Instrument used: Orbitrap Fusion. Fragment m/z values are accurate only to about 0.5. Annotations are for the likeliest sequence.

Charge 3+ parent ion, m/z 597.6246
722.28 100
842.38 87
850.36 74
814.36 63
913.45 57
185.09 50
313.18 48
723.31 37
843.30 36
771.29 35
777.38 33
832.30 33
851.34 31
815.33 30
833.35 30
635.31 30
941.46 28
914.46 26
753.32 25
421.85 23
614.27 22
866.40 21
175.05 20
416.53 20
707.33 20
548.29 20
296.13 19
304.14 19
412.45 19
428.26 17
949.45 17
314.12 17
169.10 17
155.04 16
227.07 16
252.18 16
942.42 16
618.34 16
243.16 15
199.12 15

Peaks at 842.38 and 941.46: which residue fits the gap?
Gap of 99.08 observed, consistent with residue mass 99.07 for valine (V).

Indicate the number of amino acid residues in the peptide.
It contains 16 residues.

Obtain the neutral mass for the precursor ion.
Taking the proton mass 1.00728 off the m/z and then multiplying by 3 gives 1789.852 Da.

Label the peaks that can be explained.
185.09 is y1 +R[Label:13C(6)15N(4)], 314.12 is y2 +E, 548.29 is y4 +SF, 635.31 is y5 +S, 722.28 is y6 +S, 850.36 is y7 +Q, 949.45 is y8 +V, 771.29 is b7, 842.38 is b8 +A, 421.85 is b8^2+, 941.46 is b9 +V, 296.13 is y2-H2O, 618.34 is y5-NH3, 832.30 is y7-H2O, 753.32 is b7-H2O, 723.31 is y6 13C, 843.30 is b8 13C, 851.34 is y7 13C, 942.42 is b9 13C

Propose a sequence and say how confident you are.
1) GR[Label:13C(6)15N(4)]FPESSAVQSSSFER[Label:13C(6)15N(4)] (99%)

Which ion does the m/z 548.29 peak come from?
The ion y4 gives the peak at m/z 548.29; it corresponds to the last 4 residues (SFER), charge 1+.